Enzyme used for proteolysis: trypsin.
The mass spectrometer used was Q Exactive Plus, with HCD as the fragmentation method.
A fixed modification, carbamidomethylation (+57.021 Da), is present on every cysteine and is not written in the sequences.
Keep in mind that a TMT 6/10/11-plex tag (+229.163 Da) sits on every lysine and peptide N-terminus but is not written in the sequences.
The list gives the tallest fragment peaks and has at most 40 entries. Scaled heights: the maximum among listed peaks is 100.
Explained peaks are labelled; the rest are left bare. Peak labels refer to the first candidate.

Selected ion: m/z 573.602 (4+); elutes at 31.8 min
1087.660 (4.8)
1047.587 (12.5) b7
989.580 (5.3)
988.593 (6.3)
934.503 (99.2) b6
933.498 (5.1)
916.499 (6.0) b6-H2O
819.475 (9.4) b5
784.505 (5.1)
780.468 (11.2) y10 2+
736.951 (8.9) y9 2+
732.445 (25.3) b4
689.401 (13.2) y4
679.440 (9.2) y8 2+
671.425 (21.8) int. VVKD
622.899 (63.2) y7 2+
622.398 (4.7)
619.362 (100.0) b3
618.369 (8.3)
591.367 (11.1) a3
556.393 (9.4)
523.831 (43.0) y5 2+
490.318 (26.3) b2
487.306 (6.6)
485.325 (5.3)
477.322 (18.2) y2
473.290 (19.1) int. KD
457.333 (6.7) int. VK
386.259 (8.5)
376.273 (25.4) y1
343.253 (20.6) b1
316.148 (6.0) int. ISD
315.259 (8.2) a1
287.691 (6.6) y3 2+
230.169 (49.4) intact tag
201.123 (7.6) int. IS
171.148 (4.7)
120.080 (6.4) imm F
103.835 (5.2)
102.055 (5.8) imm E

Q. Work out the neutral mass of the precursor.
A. 2290.379 Da, obtained as 4 × (m/z − 1.00728).

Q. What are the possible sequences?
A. LFEISDIVVKDPTK (prob. 0.99)

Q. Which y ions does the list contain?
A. y1, y2, y3, y4, y5, y7, y8, y9 and y10.

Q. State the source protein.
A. Phenylalanine--tRNA ligase beta subunit (FARSB, Q5ZJ61), residues 475 to 488.

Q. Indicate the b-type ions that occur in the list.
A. b1, b2, b3, b4, b5, b6 and b7.